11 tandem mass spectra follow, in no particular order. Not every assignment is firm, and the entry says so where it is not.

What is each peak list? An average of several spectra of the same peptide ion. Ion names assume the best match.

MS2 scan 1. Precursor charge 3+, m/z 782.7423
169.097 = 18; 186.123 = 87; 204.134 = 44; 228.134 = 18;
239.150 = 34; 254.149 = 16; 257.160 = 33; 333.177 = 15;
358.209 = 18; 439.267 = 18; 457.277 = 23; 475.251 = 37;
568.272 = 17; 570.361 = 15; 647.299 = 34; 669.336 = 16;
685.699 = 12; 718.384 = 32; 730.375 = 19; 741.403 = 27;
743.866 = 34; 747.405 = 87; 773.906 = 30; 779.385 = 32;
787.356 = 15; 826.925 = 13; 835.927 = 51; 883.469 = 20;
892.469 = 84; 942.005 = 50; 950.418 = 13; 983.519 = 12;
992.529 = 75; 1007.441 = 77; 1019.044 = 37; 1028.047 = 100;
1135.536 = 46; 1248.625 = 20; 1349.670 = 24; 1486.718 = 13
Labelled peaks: 204.134 is y(2) +GK, 333.177 is y(3) +E, 475.251 is y(5) +AA, 647.299 is y(7) +GD, 186.123 is b(2) +GK, 257.160 is b(3) +A, 358.209 is b(4) +T, 457.277 is b(5) +V, 570.361 is b(6) +I, 787.356 is y(9)-CH4SO, 169.097 is b(2)-NH3, 239.150 is b(3)-H2O, 439.267 is b(5)-H2O
Rank 1: GKATVILAHTIKGY[Acetyl]GM[Oxidation]GDAAEGK
Confidence: 0.90

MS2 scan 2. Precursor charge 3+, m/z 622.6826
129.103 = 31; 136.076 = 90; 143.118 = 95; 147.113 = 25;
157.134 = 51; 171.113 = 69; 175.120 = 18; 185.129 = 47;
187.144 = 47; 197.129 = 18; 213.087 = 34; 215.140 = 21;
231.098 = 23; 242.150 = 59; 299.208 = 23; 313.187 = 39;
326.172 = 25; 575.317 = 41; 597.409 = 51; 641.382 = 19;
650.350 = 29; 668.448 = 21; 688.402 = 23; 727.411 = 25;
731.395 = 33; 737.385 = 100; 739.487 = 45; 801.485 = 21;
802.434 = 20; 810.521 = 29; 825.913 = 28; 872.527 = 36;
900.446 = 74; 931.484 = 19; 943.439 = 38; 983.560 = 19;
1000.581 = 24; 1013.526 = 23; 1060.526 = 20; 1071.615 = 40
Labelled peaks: 175.120 is y(1) +R, 597.409 is y(5), 299.208 is y(5) 2+, 668.448 is y(6) +A, 739.487 is y(7) +A, 810.521 is y(8) +A, 943.439 is b(8)
Rank 1: KAEIDEEQLAAAPVIIR
Confidence: 0.70
Competing matches: KAEINEEQ[Deamidated]LAAAPVIIR 0.15; another sequence or form 0.15

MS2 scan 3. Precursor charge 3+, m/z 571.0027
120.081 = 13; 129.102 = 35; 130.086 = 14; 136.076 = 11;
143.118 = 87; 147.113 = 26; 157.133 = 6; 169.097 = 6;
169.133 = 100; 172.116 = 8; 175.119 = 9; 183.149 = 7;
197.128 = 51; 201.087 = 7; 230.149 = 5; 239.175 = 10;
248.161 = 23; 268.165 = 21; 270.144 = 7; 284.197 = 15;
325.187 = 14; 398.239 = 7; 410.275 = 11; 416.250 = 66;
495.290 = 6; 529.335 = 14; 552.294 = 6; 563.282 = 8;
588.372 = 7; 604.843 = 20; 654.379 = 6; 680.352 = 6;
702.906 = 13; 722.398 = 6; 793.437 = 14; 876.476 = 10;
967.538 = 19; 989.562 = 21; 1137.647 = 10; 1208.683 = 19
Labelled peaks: 147.113 is y(1) +K, 248.161 is y(2) +T, 416.250 is y(4) +PA, 529.335 is y(5) +L, 284.197 is b(3) +AVI, 129.102 is y(1)-H2O, 130.086 is y(1)-NH3, 230.149 is y(2)-H2O, 398.239 is y(4)-H2O, 143.118 is a(2), 268.165 is PVA internal, 270.144 is PAT internal, 325.187 is PVAG internal, 495.290 is PVAGLG internal
Rank 1: AVIPVAGLGTRM[Oxidation]LPATK
Confidence: 0.90

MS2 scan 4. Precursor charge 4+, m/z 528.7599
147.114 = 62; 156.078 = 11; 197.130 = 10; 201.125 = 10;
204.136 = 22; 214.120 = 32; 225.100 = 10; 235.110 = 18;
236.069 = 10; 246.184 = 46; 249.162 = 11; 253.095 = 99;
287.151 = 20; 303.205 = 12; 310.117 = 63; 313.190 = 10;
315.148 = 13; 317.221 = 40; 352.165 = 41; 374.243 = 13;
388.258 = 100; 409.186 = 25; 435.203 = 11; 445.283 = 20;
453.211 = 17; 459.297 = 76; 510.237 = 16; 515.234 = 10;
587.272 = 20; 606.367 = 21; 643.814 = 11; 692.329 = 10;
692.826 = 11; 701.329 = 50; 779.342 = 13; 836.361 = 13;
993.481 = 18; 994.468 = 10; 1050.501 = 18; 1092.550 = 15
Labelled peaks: 147.114 is y(1) +K, 246.184 is y(2) +V, 317.221 is y(3) +A, 388.258 is y(4) +A, 459.297 is y(5) +A, 606.367 is y(6) +F, 253.095 is b(2) +DH, 352.165 is b(3) +V, 453.211 is b(4) +T, 435.203 is b(4)-H2O, 225.100 is a(2), 201.125 is VT internal, 214.120 is AAA internal, 313.190 is AAAV internal
Rank 1: DHVTLGEMHS[GG]GLDFAAAVK
Confidence: 0.99

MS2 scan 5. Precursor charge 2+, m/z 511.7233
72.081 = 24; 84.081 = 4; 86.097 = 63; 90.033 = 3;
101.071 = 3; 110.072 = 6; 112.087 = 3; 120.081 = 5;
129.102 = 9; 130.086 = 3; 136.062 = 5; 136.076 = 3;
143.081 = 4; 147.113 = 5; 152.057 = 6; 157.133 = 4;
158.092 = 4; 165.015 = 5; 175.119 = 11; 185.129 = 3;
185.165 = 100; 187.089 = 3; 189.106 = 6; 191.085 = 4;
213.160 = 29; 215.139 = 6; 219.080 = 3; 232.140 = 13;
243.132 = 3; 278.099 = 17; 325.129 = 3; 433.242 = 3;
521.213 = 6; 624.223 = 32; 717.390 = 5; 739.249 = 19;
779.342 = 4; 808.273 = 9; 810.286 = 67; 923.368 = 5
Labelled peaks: 175.119 is y(1) +R, 232.140 is y(2) +G, 521.213 is y(5) +GCE, 624.223 is y(6) +C, 739.249 is y(7) +D, 810.286 is y(8) +A, 923.368 is y(9) +I, 213.160 is b(2) +VI, 158.092 is y(1)-NH3, 185.165 is a(2), 157.133 is IA-CO internal, 185.129 is IA internal, 72.081 is imm V, 86.097 is imm L/I, 112.087 is imm R-NH3
Rank 1: VIADCGCEGR
Confidence: 0.99

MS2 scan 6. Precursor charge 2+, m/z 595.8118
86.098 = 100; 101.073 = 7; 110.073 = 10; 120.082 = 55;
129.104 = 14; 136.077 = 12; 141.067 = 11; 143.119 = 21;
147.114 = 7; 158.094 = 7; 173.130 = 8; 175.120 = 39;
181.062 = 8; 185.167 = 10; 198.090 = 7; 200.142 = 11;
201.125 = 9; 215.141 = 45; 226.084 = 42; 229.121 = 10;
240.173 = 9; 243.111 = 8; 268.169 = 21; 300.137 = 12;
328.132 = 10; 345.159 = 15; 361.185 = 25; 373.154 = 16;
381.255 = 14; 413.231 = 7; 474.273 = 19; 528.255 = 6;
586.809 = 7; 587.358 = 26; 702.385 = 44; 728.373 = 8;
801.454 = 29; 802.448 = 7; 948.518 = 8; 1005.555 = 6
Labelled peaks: 175.120 is y(1) +R, 361.185 is y(3) +AD, 474.273 is y(4) +L, 587.358 is y(5) +L, 702.385 is y(6) +D, 801.454 is y(7) +V, 948.518 is y(8) +F, 1005.555 is y(9) +G, 243.111 is b(2) +[Carbamidomethyl]-QG, 226.084 is b(2)-NH3, 373.154 is b(3)-NH3, 158.094 is a(1), 586.809 is precursor-H2O 2+, 201.125 is DL-CO internal, 229.121 is DL internal, 86.098 is imm L/I, 101.073 is imm Q, 120.082 is imm F, 802.448 is y(7) M+1
Rank 1: [Carbamidomethyl]-QGFVDLLADR
Confidence: 0.99

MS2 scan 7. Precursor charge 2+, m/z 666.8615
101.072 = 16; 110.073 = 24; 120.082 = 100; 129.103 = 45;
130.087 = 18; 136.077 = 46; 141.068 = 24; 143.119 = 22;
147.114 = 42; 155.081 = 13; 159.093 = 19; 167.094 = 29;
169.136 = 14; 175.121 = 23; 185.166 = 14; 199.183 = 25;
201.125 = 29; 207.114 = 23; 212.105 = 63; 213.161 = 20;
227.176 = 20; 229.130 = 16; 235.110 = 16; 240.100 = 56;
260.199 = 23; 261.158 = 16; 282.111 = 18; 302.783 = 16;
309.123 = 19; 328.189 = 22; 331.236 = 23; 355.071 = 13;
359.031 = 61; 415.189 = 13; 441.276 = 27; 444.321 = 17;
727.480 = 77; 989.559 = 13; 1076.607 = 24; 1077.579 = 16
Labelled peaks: 147.114 is y(1) +K, 260.199 is y(2) +I, 331.236 is y(3) +A, 444.321 is y(4) +L, 727.480 is y(7) +PSV, 1076.607 is y(10) +SFD, 129.103 is y(1)-H2O, 130.087 is y(1)-NH3, 240.100 is b(2)-NH3, 229.130 is a(2), 101.072 is imm Q, 120.082 is imm F
Rank 1: [Carbamidomethyl]-QASFDPSVLAIK
Confidence: 0.99

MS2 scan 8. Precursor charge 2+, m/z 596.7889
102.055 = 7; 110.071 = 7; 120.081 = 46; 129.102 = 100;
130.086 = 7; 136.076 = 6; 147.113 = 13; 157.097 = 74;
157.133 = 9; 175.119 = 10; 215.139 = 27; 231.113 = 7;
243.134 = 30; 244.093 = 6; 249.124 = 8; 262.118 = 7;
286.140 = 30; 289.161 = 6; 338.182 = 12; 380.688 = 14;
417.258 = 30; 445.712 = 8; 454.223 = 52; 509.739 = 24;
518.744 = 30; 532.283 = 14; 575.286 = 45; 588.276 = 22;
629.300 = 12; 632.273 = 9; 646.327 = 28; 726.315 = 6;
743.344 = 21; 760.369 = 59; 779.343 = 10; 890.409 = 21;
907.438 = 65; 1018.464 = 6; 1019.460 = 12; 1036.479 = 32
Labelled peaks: 147.113 is y(1) +K, 417.258 is y(3) +NR, 532.283 is y(4) +D, 646.327 is y(5) +N, 760.369 is y(6) +N, 380.688 is y(6) 2+, 907.438 is y(7) +F, 454.223 is y(7) 2+, 1036.479 is y(8) +E, 518.744 is y(8) 2+, 157.097 is b(1) +[Carbamyl]-L, 286.140 is b(2) +E, 130.086 is y(1)-NH3, 629.300 is y(5)-NH3, 743.344 is y(6)-NH3, 890.409 is y(7)-NH3, 445.712 is y(7)-NH3 2+, 1018.464 is y(8)-H2O, 1019.460 is y(8)-NH3, 509.739 is y(8)-H2O 2+, 129.102 is a(1), 588.276 is precursor-NH3 2+, 262.118 is FN internal, 102.055 is imm E, 120.081 is imm F
Rank 1: [Carbamyl]-LEFNNDNRK
Confidence: 0.99

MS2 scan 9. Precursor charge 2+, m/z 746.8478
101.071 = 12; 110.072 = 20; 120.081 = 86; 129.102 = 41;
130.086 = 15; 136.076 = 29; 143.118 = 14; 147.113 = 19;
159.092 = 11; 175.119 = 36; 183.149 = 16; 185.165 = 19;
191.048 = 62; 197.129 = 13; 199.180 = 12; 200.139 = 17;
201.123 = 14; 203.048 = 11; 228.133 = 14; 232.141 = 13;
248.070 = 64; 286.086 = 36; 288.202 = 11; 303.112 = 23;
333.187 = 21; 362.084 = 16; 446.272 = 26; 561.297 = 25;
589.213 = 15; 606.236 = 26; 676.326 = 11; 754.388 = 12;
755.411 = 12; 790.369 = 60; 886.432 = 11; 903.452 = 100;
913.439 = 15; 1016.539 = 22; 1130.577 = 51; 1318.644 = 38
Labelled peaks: 175.119 is y(1) +R, 232.141 is y(2) +G, 333.187 is y(3) +T, 446.272 is y(4) +I, 561.297 is y(5) +D, 676.326 is y(6) +D, 790.369 is y(7) +N, 903.452 is y(8) +I, 1016.539 is y(9) +I, 1130.577 is y(10) +N, 1318.644 is y(12) +GM, 886.432 is y(8)-NH3, 303.112 is GMN internal
Rank 1: [Carbamyl]-MGMNIINDDITGR
Confidence: 0.99

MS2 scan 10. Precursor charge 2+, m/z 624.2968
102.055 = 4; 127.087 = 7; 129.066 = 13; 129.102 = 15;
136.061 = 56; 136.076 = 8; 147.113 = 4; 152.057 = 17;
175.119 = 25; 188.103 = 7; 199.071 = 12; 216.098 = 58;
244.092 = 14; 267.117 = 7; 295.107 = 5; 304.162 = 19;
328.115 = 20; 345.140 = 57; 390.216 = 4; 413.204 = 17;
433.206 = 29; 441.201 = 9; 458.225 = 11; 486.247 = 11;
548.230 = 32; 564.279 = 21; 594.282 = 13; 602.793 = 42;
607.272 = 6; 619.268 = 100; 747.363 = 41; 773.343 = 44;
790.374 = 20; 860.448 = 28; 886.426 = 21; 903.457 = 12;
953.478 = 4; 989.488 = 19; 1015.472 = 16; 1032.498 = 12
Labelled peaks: 175.119 is y(1) +R, 304.162 is y(2) +E, 433.206 is y(3) +E, 548.230 is y(4) +D, 619.268 is y(5) +A, 790.374 is y(6) +K[Carbamyl], 903.457 is y(7) +L, 1032.498 is y(8) +E, 216.098 is b(2) +TN, 345.140 is b(3) +E, 458.225 is b(4) +L, 773.343 is y(6)-NH3, 886.426 is y(7)-NH3, 1015.472 is y(8)-NH3, 199.071 is b(2)-NH3, 328.115 is b(3)-NH3, 441.201 is b(4)-NH3, 188.103 is a(2), 244.092 is NE internal, 102.055 is imm E
Rank 1: TNELK[Carbamyl]ADEER
Confidence: 0.99

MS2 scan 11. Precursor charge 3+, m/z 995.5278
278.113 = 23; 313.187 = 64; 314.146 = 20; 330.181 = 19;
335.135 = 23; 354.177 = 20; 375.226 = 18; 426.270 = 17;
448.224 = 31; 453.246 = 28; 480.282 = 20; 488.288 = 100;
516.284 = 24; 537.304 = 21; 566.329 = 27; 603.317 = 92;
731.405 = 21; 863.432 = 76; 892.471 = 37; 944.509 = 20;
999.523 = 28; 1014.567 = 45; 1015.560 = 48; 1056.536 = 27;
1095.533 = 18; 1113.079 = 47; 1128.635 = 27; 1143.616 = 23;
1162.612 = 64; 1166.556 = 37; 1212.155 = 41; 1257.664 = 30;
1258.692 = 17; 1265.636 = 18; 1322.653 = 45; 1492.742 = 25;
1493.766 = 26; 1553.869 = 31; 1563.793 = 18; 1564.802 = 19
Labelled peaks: 375.226 is y(3) +TVR, 731.405 is y(6) +QDL, 944.509 is y(8) +NV, 1015.560 is y(9) +A, 1128.635 is y(10) +L, 1257.664 is y(11) +E, 1553.869 is y(14) +PAK, 1056.536 is y(19) 2+, 1113.079 is y(20) 2+ +L, 1162.612 is y(21) 2+ +V, 1212.155 is y(22) 2+ +V
Rank 1: LGYN[Deamidated]LVVLDSQNNPAKELANVQDLTVR
Confidence: 0.90

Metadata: The sample was sourced from Escherichia coli. Frag. method: HCD.